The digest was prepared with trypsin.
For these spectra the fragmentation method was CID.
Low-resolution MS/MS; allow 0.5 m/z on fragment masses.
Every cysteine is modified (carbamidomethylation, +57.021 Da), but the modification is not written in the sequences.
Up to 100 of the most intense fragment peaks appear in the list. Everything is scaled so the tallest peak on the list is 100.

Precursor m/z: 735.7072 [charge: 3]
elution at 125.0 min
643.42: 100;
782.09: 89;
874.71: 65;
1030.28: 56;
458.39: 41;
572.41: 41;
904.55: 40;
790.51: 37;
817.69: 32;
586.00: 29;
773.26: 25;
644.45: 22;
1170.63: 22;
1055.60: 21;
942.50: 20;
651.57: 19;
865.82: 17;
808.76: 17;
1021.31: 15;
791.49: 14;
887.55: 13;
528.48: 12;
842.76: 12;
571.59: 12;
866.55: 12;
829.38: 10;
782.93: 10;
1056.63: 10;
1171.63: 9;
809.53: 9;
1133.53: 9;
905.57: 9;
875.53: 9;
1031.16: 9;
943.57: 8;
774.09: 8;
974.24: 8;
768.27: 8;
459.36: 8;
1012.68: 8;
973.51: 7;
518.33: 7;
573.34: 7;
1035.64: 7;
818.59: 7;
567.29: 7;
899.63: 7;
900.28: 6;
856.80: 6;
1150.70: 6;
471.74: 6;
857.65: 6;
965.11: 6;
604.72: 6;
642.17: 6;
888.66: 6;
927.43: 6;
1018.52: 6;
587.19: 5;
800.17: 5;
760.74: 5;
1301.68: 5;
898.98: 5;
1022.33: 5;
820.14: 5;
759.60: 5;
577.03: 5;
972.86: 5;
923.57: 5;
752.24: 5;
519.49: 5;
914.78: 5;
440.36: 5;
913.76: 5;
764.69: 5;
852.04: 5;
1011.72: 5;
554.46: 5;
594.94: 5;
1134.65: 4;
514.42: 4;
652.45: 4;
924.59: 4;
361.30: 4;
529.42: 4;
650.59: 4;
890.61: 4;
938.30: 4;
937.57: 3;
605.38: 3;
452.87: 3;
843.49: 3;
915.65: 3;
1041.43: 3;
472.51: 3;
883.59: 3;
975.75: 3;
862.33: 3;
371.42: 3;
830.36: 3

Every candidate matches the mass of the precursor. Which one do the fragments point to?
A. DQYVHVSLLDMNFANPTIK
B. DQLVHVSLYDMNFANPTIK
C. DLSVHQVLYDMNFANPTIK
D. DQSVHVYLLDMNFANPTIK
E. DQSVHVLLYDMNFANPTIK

D

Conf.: confident
Matched peaks: 643.42: y6, 782.09: b13^2, 874.71: b15^2, 1030.28: b18^2, 458.39: y4, 572.41: y5, 904.55: y8, 790.51: y7, 817.69: b14^2, 586.00: b10^2, 644.45: y6 isotope, 1170.63: b10, 1055.60: b9, 942.50: b8, 651.57: b11^2, 791.49: y7 isotope, 887.55: y8-NH3, 528.48: b9^2, 829.38: b7, 1056.63: b9 isotope, 1171.63: b10 isotope, 1133.53: y10-NH3, 905.57: y8 isotope, 943.57: b8 isotope, 459.36: y4 isotope, 518.33: y9^2, 573.34: y5 isotope, 1035.64: y9, 567.29: b5, 1150.70: y10, 1301.68: b11, 820.14: y14^2, 440.36: y4-H2O, 1134.65: y10-NH3 isotope, 361.30: y3, 830.36: b7 isotope